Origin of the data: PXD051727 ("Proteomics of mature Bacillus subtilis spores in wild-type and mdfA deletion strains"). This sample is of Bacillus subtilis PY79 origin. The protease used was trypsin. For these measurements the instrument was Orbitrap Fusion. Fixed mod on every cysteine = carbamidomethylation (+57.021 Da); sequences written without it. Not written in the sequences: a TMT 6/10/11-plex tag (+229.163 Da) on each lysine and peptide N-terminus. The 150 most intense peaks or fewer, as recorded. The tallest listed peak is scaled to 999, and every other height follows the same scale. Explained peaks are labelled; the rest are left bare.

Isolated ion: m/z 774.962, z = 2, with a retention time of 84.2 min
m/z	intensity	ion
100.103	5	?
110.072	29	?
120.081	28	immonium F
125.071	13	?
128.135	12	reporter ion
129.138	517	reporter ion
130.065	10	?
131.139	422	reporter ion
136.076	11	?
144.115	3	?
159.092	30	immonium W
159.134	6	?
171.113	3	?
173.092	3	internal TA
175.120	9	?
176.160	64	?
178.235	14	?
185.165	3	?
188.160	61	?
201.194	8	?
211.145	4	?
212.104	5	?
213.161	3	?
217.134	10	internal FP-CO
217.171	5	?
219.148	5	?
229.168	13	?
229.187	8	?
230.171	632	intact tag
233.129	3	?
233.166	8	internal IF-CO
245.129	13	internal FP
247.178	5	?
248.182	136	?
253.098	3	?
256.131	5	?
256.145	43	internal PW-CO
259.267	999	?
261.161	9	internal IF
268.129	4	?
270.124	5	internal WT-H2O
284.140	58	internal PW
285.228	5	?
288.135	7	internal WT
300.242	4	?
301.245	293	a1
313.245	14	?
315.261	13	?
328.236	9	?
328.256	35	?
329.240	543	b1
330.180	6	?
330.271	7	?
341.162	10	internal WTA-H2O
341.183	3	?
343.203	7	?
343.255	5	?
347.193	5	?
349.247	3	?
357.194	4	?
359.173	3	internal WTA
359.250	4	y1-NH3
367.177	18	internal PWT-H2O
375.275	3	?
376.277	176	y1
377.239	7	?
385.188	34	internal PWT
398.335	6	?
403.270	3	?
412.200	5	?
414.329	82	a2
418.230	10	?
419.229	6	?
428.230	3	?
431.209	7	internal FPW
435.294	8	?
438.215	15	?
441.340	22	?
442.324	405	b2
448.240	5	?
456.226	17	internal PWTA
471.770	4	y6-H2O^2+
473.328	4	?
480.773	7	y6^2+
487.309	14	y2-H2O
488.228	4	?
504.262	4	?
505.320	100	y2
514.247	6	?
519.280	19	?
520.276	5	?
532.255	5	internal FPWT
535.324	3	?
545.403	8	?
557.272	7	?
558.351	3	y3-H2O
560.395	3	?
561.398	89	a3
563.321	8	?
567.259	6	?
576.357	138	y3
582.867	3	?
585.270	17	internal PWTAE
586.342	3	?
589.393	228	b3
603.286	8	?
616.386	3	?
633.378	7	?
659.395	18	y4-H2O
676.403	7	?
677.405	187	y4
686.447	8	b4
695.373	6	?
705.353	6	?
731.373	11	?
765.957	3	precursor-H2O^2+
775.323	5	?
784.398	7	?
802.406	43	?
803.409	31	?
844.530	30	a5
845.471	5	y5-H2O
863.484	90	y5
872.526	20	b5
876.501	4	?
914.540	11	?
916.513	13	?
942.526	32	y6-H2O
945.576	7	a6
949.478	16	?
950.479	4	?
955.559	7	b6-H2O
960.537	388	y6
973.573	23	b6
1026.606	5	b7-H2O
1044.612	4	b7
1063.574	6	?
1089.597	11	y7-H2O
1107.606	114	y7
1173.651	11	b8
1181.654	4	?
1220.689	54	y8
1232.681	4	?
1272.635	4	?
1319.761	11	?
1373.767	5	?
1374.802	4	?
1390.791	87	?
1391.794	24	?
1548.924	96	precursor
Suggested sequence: VIFPWTAEK
Match confidence: 0.99
Theoretical neutral mass: 1547.9117 Da
Share of listed intensity explained: 71%
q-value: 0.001
Protein: Glutamine synthetase (glnA, P12425)
Organism: Bacillus subtilis
Precursor neutral mass: 1547.909 Da